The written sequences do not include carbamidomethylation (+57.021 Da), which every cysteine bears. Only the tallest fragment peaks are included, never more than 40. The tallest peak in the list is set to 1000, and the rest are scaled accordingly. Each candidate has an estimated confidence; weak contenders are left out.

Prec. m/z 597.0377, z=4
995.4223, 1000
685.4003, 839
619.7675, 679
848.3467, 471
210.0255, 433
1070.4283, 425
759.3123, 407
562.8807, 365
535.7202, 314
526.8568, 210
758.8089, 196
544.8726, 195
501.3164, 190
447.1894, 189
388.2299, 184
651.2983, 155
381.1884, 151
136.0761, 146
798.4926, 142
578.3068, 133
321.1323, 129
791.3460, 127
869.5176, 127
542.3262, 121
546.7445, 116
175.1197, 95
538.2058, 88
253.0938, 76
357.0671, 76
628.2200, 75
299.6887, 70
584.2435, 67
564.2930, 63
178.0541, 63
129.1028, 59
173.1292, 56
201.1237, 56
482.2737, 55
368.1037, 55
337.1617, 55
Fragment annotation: [(175.1197, "y1"), (388.2299, "y4"), (501.3164, "y5"), (299.6887, "y6^2"), (685.4003, "y7"), (798.4926, "y8"), (869.5176, "y9"), (253.0938, "b2"), (628.2200, "b6"), (1070.4283, "b11"), (535.7202, "b11^2"), (584.2435, "b12^2"), (619.7675, "b13^2"), (758.8089, "b15^2"), (173.1292, "int. LS-CO"), (201.1237, "int. LS"), (447.1894, "int. PAYD"), (136.0761, "immonium Y")]
Sequence: HDASGCKGGAEPAYDALSPLAAAR
How sure: 99%
Other possibilities: none in contention
Formula: C100H157N31O35S | Mass error: +1.6 ppm | Cleavages seen: 12 of 23 | Measured neutral mass: 2384.122 Da

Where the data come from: The specimen is from Chlamydomonas reinhardtii. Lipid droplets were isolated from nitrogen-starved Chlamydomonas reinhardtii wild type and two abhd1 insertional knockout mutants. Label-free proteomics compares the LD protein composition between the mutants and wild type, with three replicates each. Recorded for this sample: material: isolated lipid droplets; treatment: nitrogen starvation; genotype: abhd1-2 knockout. Protein digestion was performed with trypsin. The instrument in this experiment was Q Exactive HF.